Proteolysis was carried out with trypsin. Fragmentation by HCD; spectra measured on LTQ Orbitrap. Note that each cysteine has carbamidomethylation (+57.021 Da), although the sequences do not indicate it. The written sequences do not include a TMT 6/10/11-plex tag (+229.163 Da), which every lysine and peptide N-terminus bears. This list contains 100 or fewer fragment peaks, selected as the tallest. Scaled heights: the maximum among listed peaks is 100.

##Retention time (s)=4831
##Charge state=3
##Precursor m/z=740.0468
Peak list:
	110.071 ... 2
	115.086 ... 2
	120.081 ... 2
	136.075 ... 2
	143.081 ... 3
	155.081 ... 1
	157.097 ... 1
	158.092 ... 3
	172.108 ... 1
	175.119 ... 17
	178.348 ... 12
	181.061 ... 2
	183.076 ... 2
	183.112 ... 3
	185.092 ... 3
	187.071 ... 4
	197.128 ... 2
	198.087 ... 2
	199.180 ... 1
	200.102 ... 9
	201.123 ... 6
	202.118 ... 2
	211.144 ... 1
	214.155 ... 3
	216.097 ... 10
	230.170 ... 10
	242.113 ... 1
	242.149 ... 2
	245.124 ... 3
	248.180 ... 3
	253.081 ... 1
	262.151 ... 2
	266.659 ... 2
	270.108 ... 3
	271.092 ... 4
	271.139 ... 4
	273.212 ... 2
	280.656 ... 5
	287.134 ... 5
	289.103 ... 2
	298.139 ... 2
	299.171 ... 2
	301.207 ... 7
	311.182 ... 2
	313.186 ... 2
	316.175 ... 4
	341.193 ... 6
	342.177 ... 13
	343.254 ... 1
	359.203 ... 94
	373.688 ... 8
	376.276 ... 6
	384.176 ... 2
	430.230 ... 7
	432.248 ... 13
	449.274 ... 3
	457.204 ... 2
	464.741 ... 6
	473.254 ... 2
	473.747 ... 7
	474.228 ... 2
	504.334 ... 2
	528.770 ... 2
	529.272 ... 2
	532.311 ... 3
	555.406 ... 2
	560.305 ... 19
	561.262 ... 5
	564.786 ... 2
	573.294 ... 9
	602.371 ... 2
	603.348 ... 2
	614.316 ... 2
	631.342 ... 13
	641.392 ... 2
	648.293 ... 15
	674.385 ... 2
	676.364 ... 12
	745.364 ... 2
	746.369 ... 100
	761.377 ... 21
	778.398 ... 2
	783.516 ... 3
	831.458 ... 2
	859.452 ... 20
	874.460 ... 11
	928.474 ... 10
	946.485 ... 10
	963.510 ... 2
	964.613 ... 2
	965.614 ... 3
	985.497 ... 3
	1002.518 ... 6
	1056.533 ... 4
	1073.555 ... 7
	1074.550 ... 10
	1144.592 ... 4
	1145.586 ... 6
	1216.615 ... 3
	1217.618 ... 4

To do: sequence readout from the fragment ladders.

Neutral precursor mass: 2217.119 Da, from m/z 740.0468 at charge 3+.

The y series goes from the C-terminus, and its starting value is water plus a proton (19.018):
y1 175.119: +156.101 = R
y2 262.151: +87.032 = S
y3 359.203: +97.052 = P
y4 474.228: +115.025 = D
y5 561.262: +87.034 = S
y6 648.293: +87.031 = S
y7 761.377: +113.084 = L/I
y8 874.460: +113.083 = L/I
y9 1002.518: +128.058 = Q
y10 1073.555: +71.037 = A
y11 1144.592: +71.037 = A
From: last y ion; to: whole peptide (MH+); difference: 1073.53 = residues not identified by this step

We read the b series from the N-terminus, starting from a proton (1.007):
b1 301.207: +300.200 = A with the terminal +229.16
b2 432.248: +131.041 = M
b3 560.305: +128.057 = Q
b4 631.342: +71.037 = A
b5 746.369: +115.027 = D
b6 859.452: +113.083 = L/I
b7 946.485: +87.033 = S
b8 1074.550: +128.065 = Q
b9 1145.586: +71.036 = A
b10 1216.615: +71.029 = A

AMQADISQAAQILSSDPSR matches; calculated mass 2217.126 Da. Telling L from I takes more than these masses.

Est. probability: 0.99
Labelled peaks: 115.086 [int AA-CO] | 143.081 [int AA] | 157.097 [int PS-CO] | 158.092 [y_1-NH3] | 172.108 [int QA-CO] | 175.119 [y_1] | 183.112 [int IS-H2O] | 185.092 [int PS] | 187.071 [int AD] | 198.087 [int SQ-H2O] | 200.102 [int QA] | 201.123 [int IS] | 214.155 [int QI-CO] | 216.097 [int SQ] | 230.170 [tag ion] | 242.149 [int QI] | 245.124 [y_2-NH3] | 262.151 [y_2] | 271.139 [int QAA] | 273.212 [a_1] | 287.134 [int SQA] | 301.207 [b_1] | 313.186 [int AQI] | 341.193 [y_3-H2O] | 342.177 [y_3-NH3] | 359.203 [y_3] | 432.248 [b_2] | 457.204 [y_4-NH3] | 474.228 [y_4] | 528.770 [y_10-NH3 2+] | 529.272 [y_10-NH3 2+ iso1] | 532.311 [a_3] | 560.305 [b_3] | 561.262 [y_5] | 603.348 [a_4] | 614.316 [b_4-NH3] | 631.342 [b_4] | 648.293 [y_6] | 746.369 [b_5] | 761.377 [y_7] | 831.458 [a_6] | 859.452 [b_6] | 874.460 [y_8] | 928.474 [b_7-H2O] | 946.485 [b_7] | 985.497 [y_9-NH3] | 1002.518 [y_9] | 1056.533 [b_8-H2O] | 1073.555 [y_10] | 1074.550 [b_8] | 1144.592 [y_11] | 1145.586 [b_9] | 1216.615 [b_10] | 1217.618 [b_10 iso1]